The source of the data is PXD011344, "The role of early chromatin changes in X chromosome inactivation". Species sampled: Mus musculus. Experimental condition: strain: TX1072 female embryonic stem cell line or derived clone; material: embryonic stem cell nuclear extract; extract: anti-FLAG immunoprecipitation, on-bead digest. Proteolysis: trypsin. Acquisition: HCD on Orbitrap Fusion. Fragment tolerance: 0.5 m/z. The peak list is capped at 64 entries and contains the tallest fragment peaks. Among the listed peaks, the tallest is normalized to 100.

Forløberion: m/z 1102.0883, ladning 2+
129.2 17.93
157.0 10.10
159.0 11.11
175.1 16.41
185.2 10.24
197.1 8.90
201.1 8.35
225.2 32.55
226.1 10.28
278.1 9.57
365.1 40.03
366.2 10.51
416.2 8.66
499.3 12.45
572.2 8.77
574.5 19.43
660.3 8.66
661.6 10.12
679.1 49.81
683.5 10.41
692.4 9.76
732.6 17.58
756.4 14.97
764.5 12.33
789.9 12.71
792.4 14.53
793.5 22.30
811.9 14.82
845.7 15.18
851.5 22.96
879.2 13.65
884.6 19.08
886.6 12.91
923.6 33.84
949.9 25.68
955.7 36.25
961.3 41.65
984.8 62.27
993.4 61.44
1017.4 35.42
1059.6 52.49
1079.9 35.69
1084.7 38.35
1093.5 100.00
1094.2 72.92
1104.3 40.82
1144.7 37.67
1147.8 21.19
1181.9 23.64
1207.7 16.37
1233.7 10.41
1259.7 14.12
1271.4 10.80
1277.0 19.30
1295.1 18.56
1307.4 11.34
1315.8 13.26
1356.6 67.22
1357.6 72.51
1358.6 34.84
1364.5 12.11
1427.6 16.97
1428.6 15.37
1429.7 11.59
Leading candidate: RSTQGVTLTDLQEAEKTIGR
Estimated confidence: 0.80
Interpreted peaks: 129.2 a1 | 157.0 y1-H2O | 175.1 y1 | 574.5 y5 | 1059.6 b10 | 1093.5 p-H2O^2+ | 1144.7 y10 | 1259.7 y11